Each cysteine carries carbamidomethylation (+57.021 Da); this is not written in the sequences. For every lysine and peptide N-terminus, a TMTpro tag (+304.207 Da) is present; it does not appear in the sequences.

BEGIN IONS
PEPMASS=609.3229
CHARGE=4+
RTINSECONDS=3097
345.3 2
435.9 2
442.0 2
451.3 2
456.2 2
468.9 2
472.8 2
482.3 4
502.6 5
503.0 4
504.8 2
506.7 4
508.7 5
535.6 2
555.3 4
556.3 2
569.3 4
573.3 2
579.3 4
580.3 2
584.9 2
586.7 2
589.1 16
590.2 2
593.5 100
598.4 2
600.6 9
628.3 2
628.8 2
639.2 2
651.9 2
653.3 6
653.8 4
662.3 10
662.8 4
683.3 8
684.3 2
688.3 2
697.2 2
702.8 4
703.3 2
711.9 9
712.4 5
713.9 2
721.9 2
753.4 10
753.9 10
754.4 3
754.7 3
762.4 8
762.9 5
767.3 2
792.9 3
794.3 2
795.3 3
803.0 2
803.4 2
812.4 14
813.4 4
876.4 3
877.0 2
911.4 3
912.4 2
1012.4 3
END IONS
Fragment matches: y4+ = 482.3; y5+ = 569.3; y6+ = 683.3; y7+ = 812.4; y8+ = 911.4; y9+ = 1012.4; y9++ = 506.7; b9++ = 662.3; b10++ = 711.9; b3-NH3+ = 688.3; b11-H2O++ = 753.4; y6+ isotope = 684.3; y7+ isotope = 813.4; y8+ isotope = 912.4
Ranked matches:
  M[Oxidation]RPSTDTITVTVENSHGLR | very strong
Modifications: oxidation on M1 | Chemical formula: C95[13C]7H173N29[15N]2O35S | Calculated monoisotopic mass: 2433.2607 Da | Precursor error: +0.8 ppm | Cleavages seen: 7 of 18 | Neutral mass: 2433.262 Da | Order not fixed by the main ion series: M1-T9, H16-R19

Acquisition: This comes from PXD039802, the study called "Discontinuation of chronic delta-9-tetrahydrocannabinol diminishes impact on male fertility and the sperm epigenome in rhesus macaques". The specimen is from Macaca mulatta. Experimental condition: run type: fraction series; material: seminal fluid; mixed conditions: pre-THC, moderate THC, heavy THC and post-discontinuation samples plus pooled reference. Enzyme: trypsin. Acquisition instrument: Orbitrap Fusion. Low-resolution MS/MS; allow 0.5 m/z on fragment masses.